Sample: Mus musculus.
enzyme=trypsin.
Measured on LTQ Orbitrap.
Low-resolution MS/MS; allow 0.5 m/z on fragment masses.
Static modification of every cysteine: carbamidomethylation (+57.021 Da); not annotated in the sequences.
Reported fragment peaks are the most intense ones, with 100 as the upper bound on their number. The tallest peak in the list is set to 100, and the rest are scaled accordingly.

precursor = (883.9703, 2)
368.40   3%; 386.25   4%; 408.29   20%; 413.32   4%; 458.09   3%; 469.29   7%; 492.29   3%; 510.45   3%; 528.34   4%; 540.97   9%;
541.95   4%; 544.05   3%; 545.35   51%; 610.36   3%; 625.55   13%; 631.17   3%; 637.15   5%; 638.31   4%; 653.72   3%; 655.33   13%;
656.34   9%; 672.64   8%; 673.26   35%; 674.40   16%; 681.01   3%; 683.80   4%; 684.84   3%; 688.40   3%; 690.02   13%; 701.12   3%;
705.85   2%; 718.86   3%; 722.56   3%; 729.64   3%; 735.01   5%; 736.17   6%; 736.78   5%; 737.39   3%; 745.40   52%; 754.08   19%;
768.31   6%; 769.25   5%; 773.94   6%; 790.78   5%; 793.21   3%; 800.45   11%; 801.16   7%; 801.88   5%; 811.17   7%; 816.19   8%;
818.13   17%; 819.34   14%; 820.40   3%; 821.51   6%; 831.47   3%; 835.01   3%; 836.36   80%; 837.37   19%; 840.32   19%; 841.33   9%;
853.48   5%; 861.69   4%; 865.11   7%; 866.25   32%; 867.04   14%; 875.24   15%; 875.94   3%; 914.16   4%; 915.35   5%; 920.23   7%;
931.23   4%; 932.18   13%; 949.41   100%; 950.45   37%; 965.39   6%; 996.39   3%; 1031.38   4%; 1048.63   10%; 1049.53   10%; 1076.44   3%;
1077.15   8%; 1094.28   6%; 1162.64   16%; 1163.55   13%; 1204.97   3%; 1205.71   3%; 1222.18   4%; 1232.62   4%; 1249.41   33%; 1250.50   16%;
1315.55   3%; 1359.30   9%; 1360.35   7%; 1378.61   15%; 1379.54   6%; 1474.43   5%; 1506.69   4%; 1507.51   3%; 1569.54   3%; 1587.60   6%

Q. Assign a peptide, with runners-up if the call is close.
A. FLQESNVLYQHNLR[Label:13C(6)], confident

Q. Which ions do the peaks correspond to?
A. y3+ = 408.29, y4+ = 545.35, y10++ = 625.55, y5-H2O+ = 655.33, y5+ = 673.26, y5+ 13C = 674.40, y11++ = 690.02, b6-H2O+ = 701.12, y12++ = 754.08, b7-H2O+ = 800.45, b7+ = 818.13, y6+ = 836.36, y6+ 13C = 837.37, y7+ = 949.41, y7+ 13C = 950.45, y8-NH3+ = 1031.38, y8+ = 1048.63, b9-H2O+ = 1076.44, y9+ = 1162.64, y9+ 13C = 1163.55, y10-NH3+ = 1232.62, y10+ = 1249.41, y10+ 13C = 1250.50, y11+ = 1378.61, y11+ 13C = 1379.54, y12+ = 1506.69, y12+ 13C = 1507.51

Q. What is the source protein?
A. Signal transducer and activator of transcription 3 (Stat3, P42227), residues 71 to 84.

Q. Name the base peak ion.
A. m/z: 949.41 | Ion: y7+ | Description: the last 7 residues (LYQHNLR), charge 1+

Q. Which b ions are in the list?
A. b7.

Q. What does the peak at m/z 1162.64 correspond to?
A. What appears at m/z 1162.64 is y9+, namely the last 9 residues (NVLYQHNLR), charge 1+.